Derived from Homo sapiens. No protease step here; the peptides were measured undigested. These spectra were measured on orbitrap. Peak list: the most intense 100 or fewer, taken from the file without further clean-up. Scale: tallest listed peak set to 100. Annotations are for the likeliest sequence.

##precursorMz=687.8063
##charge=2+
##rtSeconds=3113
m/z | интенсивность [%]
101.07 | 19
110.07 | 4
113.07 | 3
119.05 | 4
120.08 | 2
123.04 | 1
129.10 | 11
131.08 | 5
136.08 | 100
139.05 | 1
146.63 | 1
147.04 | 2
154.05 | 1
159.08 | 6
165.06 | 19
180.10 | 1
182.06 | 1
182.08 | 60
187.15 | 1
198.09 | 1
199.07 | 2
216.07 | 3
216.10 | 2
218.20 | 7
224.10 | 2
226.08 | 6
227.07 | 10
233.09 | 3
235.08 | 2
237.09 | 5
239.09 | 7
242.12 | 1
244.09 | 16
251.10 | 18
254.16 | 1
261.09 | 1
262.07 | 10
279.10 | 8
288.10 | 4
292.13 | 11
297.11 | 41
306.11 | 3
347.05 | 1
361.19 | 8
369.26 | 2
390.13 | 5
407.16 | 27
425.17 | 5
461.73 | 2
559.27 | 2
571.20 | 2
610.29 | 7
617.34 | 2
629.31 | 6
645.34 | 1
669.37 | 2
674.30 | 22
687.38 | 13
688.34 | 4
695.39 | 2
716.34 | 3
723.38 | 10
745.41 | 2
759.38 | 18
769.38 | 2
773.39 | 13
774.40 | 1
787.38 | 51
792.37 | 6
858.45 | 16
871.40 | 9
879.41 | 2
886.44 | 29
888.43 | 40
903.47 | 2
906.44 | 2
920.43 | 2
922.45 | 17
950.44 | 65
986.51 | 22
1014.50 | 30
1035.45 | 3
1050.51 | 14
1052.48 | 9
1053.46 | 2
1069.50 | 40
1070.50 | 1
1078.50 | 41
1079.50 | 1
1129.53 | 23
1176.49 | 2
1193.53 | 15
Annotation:
182.08,y1 +Y
297.11,y2 +D
425.17,y3 +Q
1069.50,y8
159.08,b2 +AS
306.11,b3 +M[+15.9949]
559.27,b5 +PR
674.30,b6 +D
787.38,b7 +I
950.44,b8 +Y
1078.50,b9 +Q
1193.53,b10 +D
279.10,y2-H2O
407.16,y3-H2O
571.20,y4-NH3
1052.48,y8-NH3
288.10,b3-H2O
610.29,b6-CH4SO
723.38,b7-CH4SO
886.44,b8-CH4SO
1014.50,b9-CH4SO
1129.53,b10-CH4SO
1176.49,b10-NH3
131.08,a2
759.38,a7
922.45,a8
1050.51,a9
216.10,internal QD-CO
235.08,internal SM[+15.9949]
244.09,internal QD
254.16,internal PR
292.13,internal YQ
645.34,internal PRDIY
773.39,internal PRDIYQ
101.07,immonium Q
136.08,immonium Y
774.40,internal PRDIYQ+i
1070.50,y8+i
1079.50,b9+i
Proposed peptides: {"ASM[+15.9949]PRDIYQDY": "confident, 99%"}
PTMs: oxidation on M3
Molecular formula: C59H87N15O21S
Mass error: +4.3 ppm
Backbone bonds with an ion: 8 of 10
Observed mass: 1373.598 Da
Stretches of unproven order: A1-S2, P4-R5